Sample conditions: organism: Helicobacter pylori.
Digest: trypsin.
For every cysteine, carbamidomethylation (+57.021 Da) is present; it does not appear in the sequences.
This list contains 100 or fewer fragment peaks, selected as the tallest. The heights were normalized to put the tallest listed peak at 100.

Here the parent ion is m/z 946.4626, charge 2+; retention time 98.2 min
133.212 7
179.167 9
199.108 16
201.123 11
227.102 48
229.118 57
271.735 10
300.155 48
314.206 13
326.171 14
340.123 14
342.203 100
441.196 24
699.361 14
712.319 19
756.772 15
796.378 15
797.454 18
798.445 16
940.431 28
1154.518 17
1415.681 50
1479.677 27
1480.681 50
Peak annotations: y_6 = 712.319, y_8 = 940.431, y_10 = 1154.518, y_13 = 1479.677, b_2 = 229.118, b_3 = 342.203, a_2 = 201.123, a_3 = 314.206, internal-PE-CO = 199.108, internal-PE = 227.102, internal-DLA = 300.155, internal-PEV = 326.171, internal-PEVD = 441.196
Assignment: LDLAPEVDVEVTSM(ox)ETK (confidence 0.90)
Intensity explained: 66% | Cleavages seen: 6 of 16 | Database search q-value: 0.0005 | Taxon: Helicobacter pylori | Observed mass: 1890.911 Da